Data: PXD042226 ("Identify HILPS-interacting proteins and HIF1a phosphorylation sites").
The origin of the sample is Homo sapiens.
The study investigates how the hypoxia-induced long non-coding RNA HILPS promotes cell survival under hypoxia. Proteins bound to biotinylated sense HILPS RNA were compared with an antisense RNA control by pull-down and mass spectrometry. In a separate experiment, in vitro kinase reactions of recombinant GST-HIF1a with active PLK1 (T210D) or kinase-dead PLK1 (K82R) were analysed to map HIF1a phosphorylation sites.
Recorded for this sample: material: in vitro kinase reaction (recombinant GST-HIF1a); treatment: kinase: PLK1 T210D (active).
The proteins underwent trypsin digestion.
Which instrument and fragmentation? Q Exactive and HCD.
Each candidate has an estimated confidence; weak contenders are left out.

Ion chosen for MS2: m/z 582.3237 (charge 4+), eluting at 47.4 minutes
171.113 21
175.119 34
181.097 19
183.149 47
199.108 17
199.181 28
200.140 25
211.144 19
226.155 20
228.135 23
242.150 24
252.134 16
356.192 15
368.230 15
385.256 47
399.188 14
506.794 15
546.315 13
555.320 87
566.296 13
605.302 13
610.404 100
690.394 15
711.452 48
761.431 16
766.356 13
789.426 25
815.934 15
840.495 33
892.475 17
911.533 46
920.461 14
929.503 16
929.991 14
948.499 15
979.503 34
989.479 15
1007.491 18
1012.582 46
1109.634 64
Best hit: no peptide assigned